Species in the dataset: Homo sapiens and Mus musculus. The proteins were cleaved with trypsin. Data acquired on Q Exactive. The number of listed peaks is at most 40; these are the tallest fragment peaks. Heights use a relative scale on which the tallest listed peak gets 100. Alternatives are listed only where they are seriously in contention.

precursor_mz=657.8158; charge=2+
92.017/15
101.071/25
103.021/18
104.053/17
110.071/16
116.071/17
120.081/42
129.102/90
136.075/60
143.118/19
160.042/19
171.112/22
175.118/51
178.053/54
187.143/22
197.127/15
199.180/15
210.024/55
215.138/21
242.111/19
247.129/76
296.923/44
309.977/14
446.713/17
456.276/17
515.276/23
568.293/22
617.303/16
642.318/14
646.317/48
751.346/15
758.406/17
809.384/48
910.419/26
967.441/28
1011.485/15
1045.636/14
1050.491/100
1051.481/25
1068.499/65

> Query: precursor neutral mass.
The value is 1313.617 Da, the product of (m/z − 1.00728) and 2.

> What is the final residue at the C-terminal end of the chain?
Aspartate, D.

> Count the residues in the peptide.
It has 12 residues.

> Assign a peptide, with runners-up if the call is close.
#1 KGTDIMYTGTLD, 99%

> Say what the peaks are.
b(10)-H2O (1050.491) | y(2) (247.129) | b(10) (1068.499) | imm(Y) (136.075) | b(7) (809.384) | b(6) (646.317) | b(9) (967.441) | b(8) (910.419) | b(10)-NH3 (1051.481) | b(5) (515.276) | int(TL-CO) (187.143) | int(TL) (215.138) | b(8)-H2O^2 (446.713) | imm(M) (104.053) | int(TL-H2O) (197.127)

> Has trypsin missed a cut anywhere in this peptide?
Yes, 1: after K1.

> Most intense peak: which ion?
Ion: b(10)-H2O. m/z: 1050.491. Corresponds to the first 10 residues (KGTDIMYTGT), charge 1+ after loss of water.

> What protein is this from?
ADP/ATP translocase 2 (SLC25A5, P05141, Homo sapiens), residues 245 to 256 (shared; other genes: 1).

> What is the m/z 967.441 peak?
The peak at m/z 967.441 is b(9): the first 9 residues (KGTDIMYTG), charge 1+.